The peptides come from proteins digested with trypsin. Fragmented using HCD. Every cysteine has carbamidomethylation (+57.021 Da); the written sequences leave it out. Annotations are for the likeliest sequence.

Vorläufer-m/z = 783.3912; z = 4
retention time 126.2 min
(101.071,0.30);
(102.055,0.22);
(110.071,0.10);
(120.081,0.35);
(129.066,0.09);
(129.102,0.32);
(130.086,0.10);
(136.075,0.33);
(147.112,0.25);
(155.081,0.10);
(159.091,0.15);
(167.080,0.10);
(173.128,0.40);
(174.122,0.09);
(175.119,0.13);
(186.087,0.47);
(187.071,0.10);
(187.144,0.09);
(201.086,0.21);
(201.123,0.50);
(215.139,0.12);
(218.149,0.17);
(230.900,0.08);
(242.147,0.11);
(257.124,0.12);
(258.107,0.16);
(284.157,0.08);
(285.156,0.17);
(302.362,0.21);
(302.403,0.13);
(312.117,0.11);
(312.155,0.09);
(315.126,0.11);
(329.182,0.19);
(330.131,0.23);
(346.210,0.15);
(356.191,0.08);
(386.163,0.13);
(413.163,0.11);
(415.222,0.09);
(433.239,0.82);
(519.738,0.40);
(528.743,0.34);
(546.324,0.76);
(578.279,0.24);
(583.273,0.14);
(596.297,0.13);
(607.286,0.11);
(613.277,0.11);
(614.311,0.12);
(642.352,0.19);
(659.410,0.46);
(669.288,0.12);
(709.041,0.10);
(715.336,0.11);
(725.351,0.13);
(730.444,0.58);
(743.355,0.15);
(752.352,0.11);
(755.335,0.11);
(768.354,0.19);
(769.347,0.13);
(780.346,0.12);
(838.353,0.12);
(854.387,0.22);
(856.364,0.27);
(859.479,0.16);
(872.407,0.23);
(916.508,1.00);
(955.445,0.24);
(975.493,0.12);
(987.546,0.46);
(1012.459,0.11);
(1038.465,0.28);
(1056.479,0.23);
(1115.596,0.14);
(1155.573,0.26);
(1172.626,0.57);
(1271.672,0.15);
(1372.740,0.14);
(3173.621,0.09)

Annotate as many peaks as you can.
147.112 (y1 +K); 218.149 (y2 +A); 346.210 (y3 +Q); 433.239 (y4 +S); 546.324 (y5 +L); 659.410 (y6 +I); 730.444 (y7 +A); 859.479 (y8 +E); 916.508 (y9 +G); 987.546 (y10 +A); 1115.596 (y11 +Q); 1172.626 (y12 +G); 1372.740 (y14 +TV); 201.123 (b2 +VT); 415.222 (b4 +VD); 614.311 (b6 +QA); 743.355 (b7 +E); 872.407 (b8 +E); 129.102 (y1-18); 130.086 (y1-17); 329.182 (y3-17); 596.297 (b6-18); 725.351 (b7-18); 854.387 (b8-18); 955.445 (b9-18); 1056.479 (b10-18); 173.128 (a2); 129.066 (internal AG); 186.087 (internal GQ); 187.071 (internal GE); 201.086 (internal AE); 257.124 (internal GQA); 258.107 (internal AGE); 285.156 (internal VGQ); 312.117 (internal AEE-18); 315.126 (internal DQA); 330.131 (internal AEE); 356.191 (internal VGQA); 386.163 (internal GQAE); 101.071 (imm Q); 102.055 (imm E)

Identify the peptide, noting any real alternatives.
VTVDQAEETTVGQAEEATVGQAGEAILSQAK (0.99)

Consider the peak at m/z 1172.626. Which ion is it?
mz=1172.626; ion=y12; description=the last 12 residues (GQAGEAILSQAK), charge 1+